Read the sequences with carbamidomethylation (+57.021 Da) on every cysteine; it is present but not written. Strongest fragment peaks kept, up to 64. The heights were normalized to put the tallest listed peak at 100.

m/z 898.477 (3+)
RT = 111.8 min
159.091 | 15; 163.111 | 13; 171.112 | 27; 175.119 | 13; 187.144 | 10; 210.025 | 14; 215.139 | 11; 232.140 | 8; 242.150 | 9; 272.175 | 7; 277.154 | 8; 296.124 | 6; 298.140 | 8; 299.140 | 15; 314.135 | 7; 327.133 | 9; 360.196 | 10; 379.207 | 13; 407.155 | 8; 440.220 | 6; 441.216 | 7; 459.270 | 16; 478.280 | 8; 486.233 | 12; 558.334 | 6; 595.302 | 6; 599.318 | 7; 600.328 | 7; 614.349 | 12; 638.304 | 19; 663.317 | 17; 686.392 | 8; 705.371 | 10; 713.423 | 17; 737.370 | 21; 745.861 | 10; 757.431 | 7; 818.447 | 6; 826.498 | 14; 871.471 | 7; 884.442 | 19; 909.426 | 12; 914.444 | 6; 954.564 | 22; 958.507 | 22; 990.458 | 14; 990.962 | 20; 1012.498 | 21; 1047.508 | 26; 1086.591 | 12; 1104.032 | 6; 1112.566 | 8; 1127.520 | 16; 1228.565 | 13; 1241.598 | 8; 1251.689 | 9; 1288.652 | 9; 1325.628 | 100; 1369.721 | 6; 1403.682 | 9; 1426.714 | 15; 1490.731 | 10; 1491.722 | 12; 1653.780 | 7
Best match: ITGDKVVLQLDSVPTDQFVCVGFR (prob. 0.90)
Mods: only the fixed ones | Backbone bonds with an ion: 15 of 23 | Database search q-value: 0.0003 | Protein match: Complement C5 isoform X1 (c5, A0A1S3PRG9) | Neutral mass: 2692.409 Da
Identified fragments:
159.091 | 15 unassigned; 163.111 | 13 unassigned; 171.112 | 27 unassigned; 175.119 | 13 y1+; 187.144 | 10 a2+; 210.025 | 14 unassigned; 215.139 | 11 b2+; 232.140 | 8 unassigned; 242.150 | 9 internal LQ; 272.175 | 7 unassigned; 277.154 | 8 unassigned; 296.124 | 6 internal PTD-H2O; 298.140 | 8 unassigned; 299.140 | 15 unassigned; 314.135 | 7 internal PTD; 327.133 | 9 unassigned; 360.196 | 10 unassigned; 379.207 | 13 y3+; 407.155 | 8 unassigned; 440.220 | 6 unassigned; 441.216 | 7 unassigned; 459.270 | 16 unassigned; 478.280 | 8 y4+; 486.233 | 12 unassigned; 558.334 | 6 unassigned; 595.302 | 6 unassigned; 599.318 | 7 unassigned; 600.328 | 7 unassigned; 614.349 | 12 b6+; 638.304 | 19 y5+; 663.317 | 17 y11++; 686.392 | 8 unassigned; 705.371 | 10 unassigned; 713.423 | 17 b7+; 737.370 | 21 y6+; 745.861 | 10 unassigned; 757.431 | 7 unassigned; 818.447 | 6 unassigned; 826.498 | 14 b8+; 871.471 | 7 unassigned; 884.442 | 19 y7+; 909.426 | 12 unassigned; 914.444 | 6 unassigned; 954.564 | 22 b9+; 958.507 | 22 unassigned; 990.458 | 14 unassigned; 990.962 | 20 unassigned; 1012.498 | 21 y8+; 1047.508 | 26 unassigned; 1086.591 | 12 unassigned; 1104.032 | 6 unassigned; 1112.566 | 8 unassigned; 1127.520 | 16 y9+; 1228.565 | 13 y10+; 1241.598 | 8 unassigned; 1251.689 | 9 b12-H2O+; 1288.652 | 9 unassigned; 1325.628 | 100 y11+; 1369.721 | 6 unassigned; 1403.682 | 9 unassigned; 1426.714 | 15 unassigned; 1490.731 | 10 unassigned; 1491.722 | 12 unassigned; 1653.780 | 7 unassigned

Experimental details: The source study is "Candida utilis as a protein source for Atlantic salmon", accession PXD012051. Derived from Salmo salar. Digestion of the proteins employed trypsin. Instrument for these spectra: Q Exactive.